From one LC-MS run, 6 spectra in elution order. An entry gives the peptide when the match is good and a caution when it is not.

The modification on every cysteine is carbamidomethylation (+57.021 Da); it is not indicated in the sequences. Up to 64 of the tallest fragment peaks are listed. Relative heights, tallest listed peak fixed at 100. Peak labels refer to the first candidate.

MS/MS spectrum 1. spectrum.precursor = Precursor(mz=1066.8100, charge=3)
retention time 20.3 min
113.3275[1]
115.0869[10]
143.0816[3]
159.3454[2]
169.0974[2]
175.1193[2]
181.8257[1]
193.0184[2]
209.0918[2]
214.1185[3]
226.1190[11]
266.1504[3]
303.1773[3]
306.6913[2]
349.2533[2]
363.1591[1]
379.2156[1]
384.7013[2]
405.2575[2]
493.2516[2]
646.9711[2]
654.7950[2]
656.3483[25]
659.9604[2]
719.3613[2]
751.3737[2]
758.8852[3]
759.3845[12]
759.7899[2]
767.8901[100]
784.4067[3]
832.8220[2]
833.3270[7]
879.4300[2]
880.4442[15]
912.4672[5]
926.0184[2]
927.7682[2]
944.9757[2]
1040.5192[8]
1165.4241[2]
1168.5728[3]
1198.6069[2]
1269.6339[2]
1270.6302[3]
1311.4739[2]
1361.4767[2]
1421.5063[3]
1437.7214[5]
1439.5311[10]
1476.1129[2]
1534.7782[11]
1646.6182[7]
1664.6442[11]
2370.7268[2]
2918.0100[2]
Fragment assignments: 767.8901 is y13²⁺ | 656.3483 is y5 | 880.4442 is y15²⁺ | 759.3845 is y13-NH3²⁺ | 1664.6442 is b16 | 1534.7782 is y13 | 226.1190 is QP internal | 1439.5311 is b14 | 1040.5192 is y8 | 1646.6182 is b16-H2O | 912.4672 is y7 | 1437.7214 is y12 | 784.4067 is y6 | 266.1504 is PPA internal | 1168.5728 is y9 | 1270.6302 is y10 isotope | 758.8852 is y13-H2O²⁺ | 1421.5063 is b14-H2O | 303.1773 is y2 | 719.3613 is y12²⁺ | 1269.6339 is y10 | 1311.4739 is b13 | 175.1193 is y1 | 169.0974 is PA internal | 832.8220 is b16²⁺ | 759.7899 is b15-H2O²⁺
Top candidate: EEGAGDEN(deam)GHGEQQPQPPATQQQQPQQQR
Probability: 75%
Also possible: EEGAGDENGHGEQ(deam)QPQPPATQQQQPQQQR (10%)
These differ only in where the modification sits.

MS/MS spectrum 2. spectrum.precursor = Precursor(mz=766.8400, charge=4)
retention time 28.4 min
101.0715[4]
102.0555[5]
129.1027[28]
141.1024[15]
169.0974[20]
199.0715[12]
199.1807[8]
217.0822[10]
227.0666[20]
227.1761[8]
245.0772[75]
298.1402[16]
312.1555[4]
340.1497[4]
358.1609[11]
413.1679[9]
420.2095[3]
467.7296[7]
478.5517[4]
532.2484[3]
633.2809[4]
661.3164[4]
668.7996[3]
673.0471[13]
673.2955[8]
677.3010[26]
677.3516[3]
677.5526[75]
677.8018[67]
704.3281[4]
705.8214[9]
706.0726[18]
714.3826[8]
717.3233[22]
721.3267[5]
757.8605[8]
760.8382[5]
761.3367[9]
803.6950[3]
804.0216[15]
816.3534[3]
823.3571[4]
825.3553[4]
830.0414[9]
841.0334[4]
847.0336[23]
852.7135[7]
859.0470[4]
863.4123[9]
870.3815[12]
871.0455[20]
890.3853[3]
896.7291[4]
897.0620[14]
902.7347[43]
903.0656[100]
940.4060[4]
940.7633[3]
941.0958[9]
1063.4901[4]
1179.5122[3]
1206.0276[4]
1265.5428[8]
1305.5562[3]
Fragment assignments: 903.0656 is y26³⁺ | 245.0772 is b2 | 677.5526 is y26⁴⁺ | 677.8018 is y26⁴⁺ isotope | 847.0336 is y24³⁺ | 717.3233 is y14²⁺ | 227.0666 is b2-H2O | 169.0974 is PA internal | 706.0726 is y27⁴⁺ isotope | 298.1402 is PAE internal | 804.0216 is y23³⁺ | 141.1024 is PA-CO internal | 358.1609 is b3 | 217.0822 is a2 | 705.8214 is y27⁴⁺ | 863.4123 is y8 | 413.1679 is PAEN(deam) internal | 941.0958 is y27³⁺ isotope | 1265.5428 is y12 | 467.7296 is y9²⁺ | 102.0555 is a1 | 760.8382 is y15²⁺ | 478.5517 is y14³⁺ | 340.1497 is b3-H2O | 825.3553 is y16²⁺ | 940.4060 is y18²⁺ | 312.1555 is y9³⁺ | 633.2809 is y12²⁺ | 1063.4901 is y10 | 940.7633 is y27³⁺ | 677.3516 is y6 | 420.2095 is y4 | 1305.5562 is y25²⁺ | 532.2484 is y10²⁺ | 668.7996 is y13²⁺ | 816.3534 is b15²⁺
Top candidate: EDLPAEN(deam)GETKTEESPASDEAGEKEAKSD
Probability: 85%
Also possible: EDLPAENGETKTEESPASDEAGEKEAKSD selected as M+1 (10%)
The 1 Da shift has two readings: isotope or deamidation.
Modifications: deamidation on N7

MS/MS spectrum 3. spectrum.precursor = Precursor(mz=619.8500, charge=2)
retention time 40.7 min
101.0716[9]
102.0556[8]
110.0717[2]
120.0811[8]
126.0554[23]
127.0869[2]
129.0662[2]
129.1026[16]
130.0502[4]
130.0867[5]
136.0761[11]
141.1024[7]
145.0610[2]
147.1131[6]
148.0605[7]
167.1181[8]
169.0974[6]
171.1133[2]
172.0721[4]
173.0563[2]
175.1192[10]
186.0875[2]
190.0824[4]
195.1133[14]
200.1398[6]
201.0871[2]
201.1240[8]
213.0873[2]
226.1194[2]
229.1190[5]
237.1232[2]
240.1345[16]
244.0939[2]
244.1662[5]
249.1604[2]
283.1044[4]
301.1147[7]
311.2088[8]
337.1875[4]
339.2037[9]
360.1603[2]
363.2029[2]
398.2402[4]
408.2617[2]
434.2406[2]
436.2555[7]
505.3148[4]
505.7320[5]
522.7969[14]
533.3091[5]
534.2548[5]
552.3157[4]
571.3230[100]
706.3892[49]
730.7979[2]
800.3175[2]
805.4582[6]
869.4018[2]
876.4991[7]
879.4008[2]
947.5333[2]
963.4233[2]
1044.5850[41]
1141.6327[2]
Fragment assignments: 571.3230 is y13²⁺ | 706.3892 is y8 | 1044.5850 is y12 | 129.1026 is y1-H2O | 240.1345 is PAA internal | 195.1133 is b2 | 522.7969 is y12²⁺ | 339.2037 is PAAV internal | 167.1181 is a2 | 436.2555 is PPAAV internal | 141.1024 is PA-CO internal | 876.4991 is y10 | 805.4582 is y9 | 147.1131 is y1 | 169.0974 is PA internal | 244.1662 is y2 | 533.3091 is b6 | 130.0867 is y1-NH3 | 398.2402 is y4 | 552.3157 is y6 | 337.1875 is PPAA internal | 505.3148 is a6 | 434.2406 is b5 | 947.5333 is y11 | 1141.6327 is y13 | 363.2029 is b4 | 171.1133 is AV internal
Top candidate: PPPAAVPGPGPGPK
Probability: 99%
Modifications: none

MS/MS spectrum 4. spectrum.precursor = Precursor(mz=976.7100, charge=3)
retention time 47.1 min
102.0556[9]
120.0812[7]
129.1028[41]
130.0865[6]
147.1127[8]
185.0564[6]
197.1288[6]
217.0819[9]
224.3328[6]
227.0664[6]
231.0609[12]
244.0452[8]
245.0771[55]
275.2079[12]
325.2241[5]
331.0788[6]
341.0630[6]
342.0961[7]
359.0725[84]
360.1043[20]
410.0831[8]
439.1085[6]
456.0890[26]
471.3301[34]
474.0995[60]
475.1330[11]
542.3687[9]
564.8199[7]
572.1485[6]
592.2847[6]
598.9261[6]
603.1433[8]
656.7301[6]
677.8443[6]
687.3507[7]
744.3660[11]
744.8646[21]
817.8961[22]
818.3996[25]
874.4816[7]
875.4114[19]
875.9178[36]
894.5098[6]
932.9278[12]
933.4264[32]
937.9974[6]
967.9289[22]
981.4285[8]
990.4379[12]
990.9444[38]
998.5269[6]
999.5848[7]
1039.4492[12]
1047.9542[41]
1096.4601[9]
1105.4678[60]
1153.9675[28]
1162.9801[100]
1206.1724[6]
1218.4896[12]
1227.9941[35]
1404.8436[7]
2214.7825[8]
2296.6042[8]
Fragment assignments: 1162.9801 is y20²⁺ | 1105.4678 is y19²⁺ | 245.0771 is b2 | 129.1028 is y1-H2O | 1047.9542 is y18²⁺ | 875.9178 is y15²⁺ isotope | 471.3301 is y4 | 1153.9675 is y20-H2O²⁺ | 818.3996 is y14²⁺ isotope | 817.8961 is y14²⁺ | 360.1043 is b3 | 875.4114 is y15²⁺ | 231.0609 is DD internal | 990.4379 is y17²⁺ | 275.2079 is y2 | 932.9278 is y16²⁺ | 1039.4492 is y18-NH3²⁺ | 1218.4896 is y21-H2O²⁺ | 744.3660 is y13²⁺ | 475.1330 is b4 | 1096.4601 is y19-H2O²⁺ | 542.3687 is y5 | 102.0556 is a1 | 217.0819 is a2 | 981.4285 is y17-H2O²⁺ | 147.1127 is y1 | 342.0961 is b3-H2O | 564.8199 is y10²⁺ | 999.5848 is y9 | 120.0812 is imm(F) | 130.0865 is y1-NH3 | 227.0664 is b2-H2O | 677.8443 is y12-H2O²⁺ | 197.1288 is PV internal | 325.2241 is PVK internal
Top candidate: EDDDEDDDDDDFDDEEAEEKAPVKK
Probability: 99%
Modifications: none

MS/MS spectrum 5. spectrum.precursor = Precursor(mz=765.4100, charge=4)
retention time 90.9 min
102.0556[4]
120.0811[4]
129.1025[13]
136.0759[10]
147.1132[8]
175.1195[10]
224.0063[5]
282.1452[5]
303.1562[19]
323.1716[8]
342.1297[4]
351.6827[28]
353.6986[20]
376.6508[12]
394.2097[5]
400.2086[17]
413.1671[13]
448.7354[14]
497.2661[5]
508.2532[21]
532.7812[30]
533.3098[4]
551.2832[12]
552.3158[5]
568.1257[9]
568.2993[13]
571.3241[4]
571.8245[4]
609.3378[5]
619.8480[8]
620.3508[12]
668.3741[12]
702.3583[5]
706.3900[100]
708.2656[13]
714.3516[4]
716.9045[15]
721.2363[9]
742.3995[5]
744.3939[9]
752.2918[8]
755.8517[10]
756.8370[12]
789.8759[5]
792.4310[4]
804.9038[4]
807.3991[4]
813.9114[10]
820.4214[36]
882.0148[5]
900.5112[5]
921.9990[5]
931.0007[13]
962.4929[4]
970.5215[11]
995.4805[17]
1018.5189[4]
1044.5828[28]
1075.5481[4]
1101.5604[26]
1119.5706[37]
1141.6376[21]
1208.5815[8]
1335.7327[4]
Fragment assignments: 706.3900 is y8 | 1119.5706 is b12 | 820.4214 is b9 | 1044.5828 is y12 | 1101.5604 is b12-H2O | 1141.6376 is y13 | 508.2532 is PPQAGG internal | 353.6986 is y8²⁺ | 716.9045 is y16²⁺ | 129.1025 is y1-H2O | 668.3741 is y15²⁺ | 620.3508 is y14²⁺ isotope | 970.5215 is y22²⁺ | 323.1716 is PPQ internal | 619.8480 is y14²⁺ | 147.1132 is y1 | 394.2097 is PPQA internal | 552.3158 is y6 | 609.3378 is y7 | 282.1452 is PPS internal | 921.9990 is y21²⁺ | 571.8245 is y13²⁺ isotope | 1335.7327 is y15 | 1018.5189 is b11 | 571.3241 is y13²⁺ | 792.4310 is a9 | 533.3098 is PPPAAV internal
Top candidate: PPTPPSSGVPTTPPQAGGPPPPPAAVPGPGPGPK
Probability: 90%
Modifications: none

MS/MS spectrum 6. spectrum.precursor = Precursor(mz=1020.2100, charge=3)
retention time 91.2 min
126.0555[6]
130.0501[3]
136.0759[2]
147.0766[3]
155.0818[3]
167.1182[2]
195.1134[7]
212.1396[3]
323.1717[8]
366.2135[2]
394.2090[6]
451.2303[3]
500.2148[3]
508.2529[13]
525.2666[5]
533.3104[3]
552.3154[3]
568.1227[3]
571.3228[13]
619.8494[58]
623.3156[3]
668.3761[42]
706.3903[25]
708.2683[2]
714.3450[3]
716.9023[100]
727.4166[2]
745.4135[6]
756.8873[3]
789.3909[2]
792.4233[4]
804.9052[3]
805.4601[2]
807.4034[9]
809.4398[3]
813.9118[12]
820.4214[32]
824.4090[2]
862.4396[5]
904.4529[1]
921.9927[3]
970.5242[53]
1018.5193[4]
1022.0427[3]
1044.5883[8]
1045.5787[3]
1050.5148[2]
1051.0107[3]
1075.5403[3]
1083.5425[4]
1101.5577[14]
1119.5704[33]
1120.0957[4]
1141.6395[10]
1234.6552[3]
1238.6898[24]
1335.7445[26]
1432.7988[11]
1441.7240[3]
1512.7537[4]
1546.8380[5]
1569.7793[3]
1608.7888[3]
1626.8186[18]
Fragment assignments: 716.9023 is y16²⁺ | 619.8494 is y14²⁺ | 970.5242 is y22²⁺ | 668.3761 is y15²⁺ | 1119.5704 is b12 | 820.4214 is b9 | 1335.7445 is y15 | 706.3903 is y8 | 1238.6898 is y14 | 1626.8186 is b18 | 1101.5577 is b12-H2O | 571.3228 is y13²⁺ | 508.2529 is PPQAGG internal | 1432.7988 is y16 | 1141.6395 is y13 | 323.1717 is PPQ internal | 1044.5883 is y12 | 195.1134 is b2 | 394.2090 is PPQA internal | 745.4135 is y17²⁺ | 1546.8380 is y18 | 525.2666 is PPSSGV internal | 1018.5193 is b11 | 1120.0957 is y25²⁺ | 792.4233 is a9 | 809.4398 is y19²⁺ | 552.3154 is y6 | 533.3104 is PPPAAV internal | 451.2303 is PPQAG internal | 1441.7240 is b15 | 921.9927 is y21²⁺ | 155.0818 is GP internal | 167.1182 is a2 | 805.4601 is y9
Top candidate: PPTPPSSGVPTTPPQAGGPPPPPAAVPGPGPGPK
Probability: 90%
Modifications: none

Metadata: The origin of the sample is Homo sapiens. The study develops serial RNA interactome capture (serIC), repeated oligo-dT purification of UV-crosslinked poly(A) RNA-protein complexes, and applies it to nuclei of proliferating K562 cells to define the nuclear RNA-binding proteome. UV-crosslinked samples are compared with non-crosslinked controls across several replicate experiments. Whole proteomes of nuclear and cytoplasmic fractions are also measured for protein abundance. Fragmentation = HCD.